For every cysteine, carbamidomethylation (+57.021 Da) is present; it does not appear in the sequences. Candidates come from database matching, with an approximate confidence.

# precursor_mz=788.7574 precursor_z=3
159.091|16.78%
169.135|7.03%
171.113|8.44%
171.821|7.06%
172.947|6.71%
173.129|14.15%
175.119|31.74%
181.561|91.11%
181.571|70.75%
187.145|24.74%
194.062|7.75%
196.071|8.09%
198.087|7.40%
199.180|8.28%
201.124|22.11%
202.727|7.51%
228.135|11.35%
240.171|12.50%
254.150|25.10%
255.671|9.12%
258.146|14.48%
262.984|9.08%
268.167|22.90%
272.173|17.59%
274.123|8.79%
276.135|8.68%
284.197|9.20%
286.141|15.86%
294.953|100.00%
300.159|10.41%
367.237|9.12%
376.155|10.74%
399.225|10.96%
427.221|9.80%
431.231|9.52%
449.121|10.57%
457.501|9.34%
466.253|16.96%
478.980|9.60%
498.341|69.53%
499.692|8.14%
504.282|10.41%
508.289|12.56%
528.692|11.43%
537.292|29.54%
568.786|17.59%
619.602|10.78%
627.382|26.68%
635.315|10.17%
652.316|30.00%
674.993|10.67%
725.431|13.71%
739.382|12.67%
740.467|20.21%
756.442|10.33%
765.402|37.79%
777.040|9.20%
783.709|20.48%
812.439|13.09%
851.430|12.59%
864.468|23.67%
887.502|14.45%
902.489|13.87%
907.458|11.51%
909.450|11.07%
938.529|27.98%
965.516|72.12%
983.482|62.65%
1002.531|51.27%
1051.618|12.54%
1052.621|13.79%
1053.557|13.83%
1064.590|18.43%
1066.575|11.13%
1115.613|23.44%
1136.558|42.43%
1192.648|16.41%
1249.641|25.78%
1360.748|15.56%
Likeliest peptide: K(ac)SHIVDEDK(ac)LLDM(ox)LEPLLR, probable, 90%
Molecular formula: C104H174N26O34S | Cleavages seen: 11 of 18 | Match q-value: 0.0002 | Protein: Adenylate kinase isoenzyme 6 homolog FAP7 (FAP7, Q12055) | Species: Saccharomyces cerevisiae | Residues whose order the peaks leave open: K1-S2, H3-I4, V5-E7, D8-K9, P16-L18
Annotated peaks: {"175.119": "y1", "258.146": "b2", "376.155": "internal-LDM(ox)", "399.225": "internal-DK(ac)L", "498.341": "y4", "508.289": "b4", "568.786": "b9++", "627.382": "y5", "739.382": "b12++", "740.467": "y6", "851.430": "b7", "887.502": "y7", "938.529": "y8-CH4SO", "1002.531": "y8", "1051.618": "y9-CH4SO", "1052.621": "y9-CH4SO M+1", "1115.613": "y9", "1136.558": "b9", "1249.641": "b10"}

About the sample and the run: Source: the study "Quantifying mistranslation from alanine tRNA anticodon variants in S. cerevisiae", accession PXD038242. Derived from Saccharomyces cerevisiae. Bead-beating lysis, reduction/alkylation, LysC digestion (or Sulfo-NHS acetylation plus trypsin for Lys variants), C18 stage-tip desalting; C18 nanoLC 95-min gradient, Orbitrap Eclipse data-dependent HCD MS/MS. Conditions of this sample: material: cells; medium: medium lacking leucine and uracil. The digesting enzyme was trypsin. Instrument: Orbitrap Eclipse; fragmentation: HCD.